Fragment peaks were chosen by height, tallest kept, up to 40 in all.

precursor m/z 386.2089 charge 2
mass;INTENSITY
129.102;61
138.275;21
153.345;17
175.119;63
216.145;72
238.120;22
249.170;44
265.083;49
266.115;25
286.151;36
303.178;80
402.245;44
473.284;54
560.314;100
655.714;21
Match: NPSAVQR
Probability: 99%
Monoisotopic mass: 770.4035 Da; Precursor error: -0.3 ppm; Share of listed intensity explained: 53%; Precursor neutral mass: 770.403 Da; Stretches of unproven order: N1-P2
Annotated peaks: y5 (560.314) | y2 (303.178) | y1 (175.119) | y4 (473.284) | y3 (402.245) | y2-NH3 (286.151)

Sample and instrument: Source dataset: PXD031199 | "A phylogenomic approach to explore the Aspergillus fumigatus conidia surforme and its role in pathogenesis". Conditions of this sample: material: conidial surface peptides (trypsin shaving); medium: potato dextrose agar. The enzyme used for digestion was trypsin. MS/MS acquired on Q Exactive HF.